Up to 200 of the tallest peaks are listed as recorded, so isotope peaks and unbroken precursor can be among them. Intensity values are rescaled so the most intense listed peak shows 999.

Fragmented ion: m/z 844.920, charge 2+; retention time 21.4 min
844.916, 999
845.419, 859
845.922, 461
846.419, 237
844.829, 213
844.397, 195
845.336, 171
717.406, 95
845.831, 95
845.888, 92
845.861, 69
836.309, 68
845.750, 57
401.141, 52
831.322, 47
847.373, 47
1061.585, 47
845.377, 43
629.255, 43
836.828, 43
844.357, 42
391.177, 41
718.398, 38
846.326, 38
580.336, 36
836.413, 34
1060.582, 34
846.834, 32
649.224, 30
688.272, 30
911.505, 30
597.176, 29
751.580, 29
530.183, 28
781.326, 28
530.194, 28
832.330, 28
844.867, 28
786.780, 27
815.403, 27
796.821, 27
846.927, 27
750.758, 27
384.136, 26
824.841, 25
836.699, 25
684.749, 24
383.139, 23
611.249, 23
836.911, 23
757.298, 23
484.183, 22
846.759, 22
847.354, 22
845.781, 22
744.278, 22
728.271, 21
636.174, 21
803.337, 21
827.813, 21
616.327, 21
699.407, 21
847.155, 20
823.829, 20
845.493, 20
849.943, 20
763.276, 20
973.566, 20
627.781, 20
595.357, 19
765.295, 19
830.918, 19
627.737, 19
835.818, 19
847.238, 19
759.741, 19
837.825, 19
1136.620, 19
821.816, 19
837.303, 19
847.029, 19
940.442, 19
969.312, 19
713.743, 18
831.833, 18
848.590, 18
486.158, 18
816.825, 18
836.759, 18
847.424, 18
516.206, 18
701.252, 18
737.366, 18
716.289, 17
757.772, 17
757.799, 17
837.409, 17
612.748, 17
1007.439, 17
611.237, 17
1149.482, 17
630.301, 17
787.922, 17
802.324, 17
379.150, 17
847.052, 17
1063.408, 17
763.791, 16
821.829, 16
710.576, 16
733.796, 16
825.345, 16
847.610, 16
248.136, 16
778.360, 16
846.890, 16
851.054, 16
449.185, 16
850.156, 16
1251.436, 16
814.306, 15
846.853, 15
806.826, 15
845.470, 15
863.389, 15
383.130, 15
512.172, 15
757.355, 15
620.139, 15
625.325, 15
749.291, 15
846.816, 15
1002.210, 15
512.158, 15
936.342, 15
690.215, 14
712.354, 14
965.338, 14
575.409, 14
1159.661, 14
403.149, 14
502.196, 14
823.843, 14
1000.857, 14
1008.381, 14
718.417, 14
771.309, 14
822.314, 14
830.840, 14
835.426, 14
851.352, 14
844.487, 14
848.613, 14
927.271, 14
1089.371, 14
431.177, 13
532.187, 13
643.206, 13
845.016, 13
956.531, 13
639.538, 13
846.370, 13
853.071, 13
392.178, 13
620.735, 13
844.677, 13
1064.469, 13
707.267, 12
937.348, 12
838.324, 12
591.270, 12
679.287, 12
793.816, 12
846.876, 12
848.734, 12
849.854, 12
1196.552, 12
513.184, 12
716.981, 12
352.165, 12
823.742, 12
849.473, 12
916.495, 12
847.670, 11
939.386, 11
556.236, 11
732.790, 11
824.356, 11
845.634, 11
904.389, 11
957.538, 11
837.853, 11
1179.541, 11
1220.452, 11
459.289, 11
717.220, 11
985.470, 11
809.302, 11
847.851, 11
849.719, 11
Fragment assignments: y7 at 717.41; y9 at 973.57; y10 at 1060.58; y11 at 1159.66; y11^2+ at 580.34; b4 at 401.14; b5 at 530.19; b6 at 629.26; b7 at 716.29; y7-H2O at 699.41; y9-NH3 at 956.53; b4-H2O at 383.14; b5-H2O at 512.17; b6-H2O at 611.25; b12-NH3^2+ at 627.78; a5 at 502.20; precursor-NH3^2+ at 836.41; y9-NH3 M+1 at 957.54
Proposed peptide: [-17.0265]-QMGTEVSQKPTTSALK
ID confidence: 90%
Mods: cyclisation to pyroglutamate on the N-terminus; Chemical formula: C71H121N19O26S; Calculated monoisotopic mass: 1687.8451 Da; Backbone bonds with an ion: 5 of 15; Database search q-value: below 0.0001; Precursor neutral mass: 1687.825 Da; Stretches of unproven order: Q1-T4, Q8-K9, P10-K16

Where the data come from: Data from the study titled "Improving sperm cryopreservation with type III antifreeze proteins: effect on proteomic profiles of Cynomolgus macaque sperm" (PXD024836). Sample details: organism: Macaca fascicularis; material: sperm. Digestion of the proteins employed trypsin. Measurements were performed with timsTOF Pro as the instrument.